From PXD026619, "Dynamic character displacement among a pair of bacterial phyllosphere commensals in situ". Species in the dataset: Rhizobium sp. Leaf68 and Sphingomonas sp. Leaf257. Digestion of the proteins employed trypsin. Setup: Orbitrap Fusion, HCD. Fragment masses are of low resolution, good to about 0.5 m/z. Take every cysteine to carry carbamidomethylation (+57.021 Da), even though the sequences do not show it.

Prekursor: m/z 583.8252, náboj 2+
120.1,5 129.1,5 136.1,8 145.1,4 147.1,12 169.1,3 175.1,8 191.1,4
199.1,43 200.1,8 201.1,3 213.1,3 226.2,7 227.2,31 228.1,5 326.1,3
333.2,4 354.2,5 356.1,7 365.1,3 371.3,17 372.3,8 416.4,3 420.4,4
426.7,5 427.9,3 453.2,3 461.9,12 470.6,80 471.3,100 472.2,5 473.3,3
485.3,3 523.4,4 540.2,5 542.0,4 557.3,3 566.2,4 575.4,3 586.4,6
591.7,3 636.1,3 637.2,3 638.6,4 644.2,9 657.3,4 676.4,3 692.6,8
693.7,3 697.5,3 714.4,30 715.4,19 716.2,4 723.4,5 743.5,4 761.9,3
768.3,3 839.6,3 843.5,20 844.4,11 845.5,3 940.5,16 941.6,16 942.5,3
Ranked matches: {"LIPEEDVPVR": 0.99}
Precursor error: +1.3 ppm; Share of listed intensity explained: 42%; Backbone bonds with an ion: 5 of 9; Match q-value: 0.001; Residues the ladder does not order: E5-V7, P8-V9
Marked peaks: 175.1 is y1 | 371.3 is y3 | 714.4 is y6 | 843.5 is y7 | 940.5 is y8 | 470.6 is y8^2 | 227.2 is b2 | 461.9 is y8-H2O^2 | 199.1 is a2 | 844.4 is y7 iso1